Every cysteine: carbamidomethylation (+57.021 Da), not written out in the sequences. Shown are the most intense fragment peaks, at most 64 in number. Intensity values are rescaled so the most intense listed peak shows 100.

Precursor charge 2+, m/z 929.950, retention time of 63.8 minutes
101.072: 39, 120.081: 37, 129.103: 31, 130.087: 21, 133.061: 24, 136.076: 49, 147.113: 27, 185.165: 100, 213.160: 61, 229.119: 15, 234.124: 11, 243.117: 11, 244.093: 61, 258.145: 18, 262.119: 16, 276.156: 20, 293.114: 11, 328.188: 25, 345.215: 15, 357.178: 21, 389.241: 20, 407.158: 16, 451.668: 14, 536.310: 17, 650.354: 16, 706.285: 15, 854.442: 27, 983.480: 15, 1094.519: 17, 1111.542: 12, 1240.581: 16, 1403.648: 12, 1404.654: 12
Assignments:
- y(1), 147.113
- y(2), 276.156
- y(3), 389.241
- y(4), 536.310
- y(5), 650.354
- y(7), 854.442
- y(8), 983.480
- y(9), 1111.542
- y(10), 1240.581
- y(11), 1403.648
- b(2), 213.160
- b(3), 328.188
- y(1)-H2O, 129.103
- y(1)-NH3, 130.087
- y(2)-H2O, 258.145
- y(9)-NH3, 1094.519
- a(2), 185.165
- internal LD, 229.119
- internal FN-CO, 234.124
- internal DQ, 244.093
- internal FN, 262.119
- internal YE, 293.114
- internal LDQ, 357.178
- internal DQY, 407.158
- immonium Q, 101.072
- immonium F, 120.081
- immonium Y, 136.076
- y(11) iso1, 1404.654
Possible identities:
* VLDQYEQEGFNFLEK (secure, 99%)
Modifications: none; Molecular formula: C85H123N19O28; Calculated monoisotopic mass: 1857.8785 Da; Intensity explained: 90%; Backbone bonds with an ion: 12 of 14; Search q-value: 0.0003; Source protein: Ubiquitin-like modifier-activating enzyme ATG7 (ATG7, A0A3Q2LU36); Taxon: Equus caballus; Measured neutral mass: 1857.885 Da

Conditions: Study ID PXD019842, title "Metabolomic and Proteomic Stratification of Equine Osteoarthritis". The sample derives from Equus caballus. Sample conditions: material: synovial fluid; extract: ProteoMiner depleted. The sample was digested using trypsin. Spectra were acquired on Q Exactive.